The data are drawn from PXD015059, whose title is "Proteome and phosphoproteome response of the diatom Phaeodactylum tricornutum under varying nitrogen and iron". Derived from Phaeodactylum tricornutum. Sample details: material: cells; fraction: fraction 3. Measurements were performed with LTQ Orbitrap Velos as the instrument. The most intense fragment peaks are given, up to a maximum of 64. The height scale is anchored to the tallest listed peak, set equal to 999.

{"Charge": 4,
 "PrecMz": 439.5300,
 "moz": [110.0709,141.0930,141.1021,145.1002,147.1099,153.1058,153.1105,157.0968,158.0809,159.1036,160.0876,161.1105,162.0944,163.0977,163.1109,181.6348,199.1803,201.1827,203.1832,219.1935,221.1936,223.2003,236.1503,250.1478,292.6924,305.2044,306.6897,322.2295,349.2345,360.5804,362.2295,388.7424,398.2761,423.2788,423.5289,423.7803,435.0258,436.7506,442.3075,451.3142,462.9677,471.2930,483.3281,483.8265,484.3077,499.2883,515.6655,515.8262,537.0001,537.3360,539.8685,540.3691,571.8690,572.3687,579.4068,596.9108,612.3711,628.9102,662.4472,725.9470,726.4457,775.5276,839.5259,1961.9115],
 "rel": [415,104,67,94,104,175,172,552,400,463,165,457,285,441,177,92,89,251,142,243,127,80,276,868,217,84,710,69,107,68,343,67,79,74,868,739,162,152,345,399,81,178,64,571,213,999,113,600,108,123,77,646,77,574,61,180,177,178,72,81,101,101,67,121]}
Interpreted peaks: {"110.0709": "imm(H)", "250.1478": "b2++", "305.2044": "intact tag", "306.6897": "b3++", "362.2295": "b1", "423.5289": "p-CH4SO++++", "423.7803": "p-CH4SO++++ 13C", "435.0258": "p-H2O++++", "436.7506": "b5++", "442.3075": "y2++", "451.3142": "y1", "471.2930": "a2", "483.8265": "y3-CH4SO++", "499.2883": "b2", "515.8262": "y3++", "540.3691": "y4-CH4SO++", "572.3687": "y4++", "596.9108": "y5-CH4SO++", "612.3711": "b3", "628.9102": "y5++"}
Peptide: (+304.21)-GHLLM(+15.99)K(+304.21)K(+304.21)
P(correct): 99%
Close rivals: -
Intensity explained: 56%; Bonds covered: 6 of 6; Residues the ladder does not order: none